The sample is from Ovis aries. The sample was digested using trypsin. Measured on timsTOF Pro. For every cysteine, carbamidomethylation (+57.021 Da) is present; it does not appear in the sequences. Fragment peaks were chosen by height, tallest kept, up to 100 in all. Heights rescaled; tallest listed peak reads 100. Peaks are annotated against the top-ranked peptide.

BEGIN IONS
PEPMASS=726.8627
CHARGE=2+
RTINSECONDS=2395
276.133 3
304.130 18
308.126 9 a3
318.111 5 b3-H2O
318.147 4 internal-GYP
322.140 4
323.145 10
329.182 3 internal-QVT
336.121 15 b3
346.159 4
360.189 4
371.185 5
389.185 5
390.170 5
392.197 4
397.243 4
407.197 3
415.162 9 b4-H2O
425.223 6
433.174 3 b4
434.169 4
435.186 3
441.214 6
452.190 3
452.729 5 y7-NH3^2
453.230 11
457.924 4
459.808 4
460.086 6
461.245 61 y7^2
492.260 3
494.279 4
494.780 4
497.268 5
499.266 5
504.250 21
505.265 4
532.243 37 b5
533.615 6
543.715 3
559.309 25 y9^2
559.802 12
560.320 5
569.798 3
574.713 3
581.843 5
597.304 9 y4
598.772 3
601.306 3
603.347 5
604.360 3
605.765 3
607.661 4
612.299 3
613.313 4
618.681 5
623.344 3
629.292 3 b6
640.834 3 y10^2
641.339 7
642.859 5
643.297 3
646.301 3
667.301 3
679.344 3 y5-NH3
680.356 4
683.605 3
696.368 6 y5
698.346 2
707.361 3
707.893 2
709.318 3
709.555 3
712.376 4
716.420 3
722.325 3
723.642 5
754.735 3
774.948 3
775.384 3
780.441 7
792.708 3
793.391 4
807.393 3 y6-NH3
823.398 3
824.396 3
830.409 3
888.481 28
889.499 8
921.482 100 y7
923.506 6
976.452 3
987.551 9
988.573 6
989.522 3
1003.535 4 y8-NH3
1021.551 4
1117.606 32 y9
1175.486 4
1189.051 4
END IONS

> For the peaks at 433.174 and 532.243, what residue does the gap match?
Observed 99.069, residue mass 99.068, matched to valine (V).

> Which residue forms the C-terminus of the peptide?
Lysine (K).

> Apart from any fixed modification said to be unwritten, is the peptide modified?
Yes. To be listed: deamidation on N1.

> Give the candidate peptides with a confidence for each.
N[Deamidated]GYPVPQVTWYK (98%)

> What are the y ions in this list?
y4, y5, y7, y9 and y10.

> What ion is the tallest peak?
The signal at m/z 921.482 corresponds to y7, namely the last 7 residues (PQVTWYK), charge 1+.

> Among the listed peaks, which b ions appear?
b3, b4, b5 and b6.